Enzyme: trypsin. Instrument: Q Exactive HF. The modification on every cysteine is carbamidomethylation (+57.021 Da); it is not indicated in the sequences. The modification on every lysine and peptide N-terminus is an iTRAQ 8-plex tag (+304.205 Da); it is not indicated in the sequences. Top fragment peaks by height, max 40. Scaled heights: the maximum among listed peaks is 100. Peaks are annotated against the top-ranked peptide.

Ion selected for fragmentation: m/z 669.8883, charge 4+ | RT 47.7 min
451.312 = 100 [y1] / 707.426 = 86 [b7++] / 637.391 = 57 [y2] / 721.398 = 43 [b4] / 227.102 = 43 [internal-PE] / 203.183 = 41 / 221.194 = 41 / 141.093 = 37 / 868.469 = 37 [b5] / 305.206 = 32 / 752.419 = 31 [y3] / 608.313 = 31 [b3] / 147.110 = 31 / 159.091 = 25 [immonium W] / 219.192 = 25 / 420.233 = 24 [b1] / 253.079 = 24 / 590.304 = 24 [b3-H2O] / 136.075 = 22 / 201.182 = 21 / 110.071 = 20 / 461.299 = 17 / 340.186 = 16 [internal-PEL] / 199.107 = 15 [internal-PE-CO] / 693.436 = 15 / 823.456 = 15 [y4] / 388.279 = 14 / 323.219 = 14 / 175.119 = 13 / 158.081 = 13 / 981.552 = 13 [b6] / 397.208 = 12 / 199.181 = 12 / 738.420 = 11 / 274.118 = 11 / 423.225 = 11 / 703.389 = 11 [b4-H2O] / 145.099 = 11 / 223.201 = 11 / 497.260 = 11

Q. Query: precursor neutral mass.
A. 2675.524 Da, found by subtracting 1.00728 from the m/z and multiplying the difference by 4.

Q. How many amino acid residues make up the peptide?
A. Number of residues: 15.

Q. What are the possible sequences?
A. DSTLFIKPELTAN[+0.9840]WK
Confidence: 99%

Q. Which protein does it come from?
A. Beta-1,3-glucan binding protein (C7M84_006199, A0A423TFV7), residues 103 to 117; number of other genes with the same peptide: 2.

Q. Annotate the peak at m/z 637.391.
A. That peak, m/z 637.391, is y2: the last 2 residues (WK), charge 1+.

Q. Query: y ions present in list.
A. y1, y2, y3 and y4.

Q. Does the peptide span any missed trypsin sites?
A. None.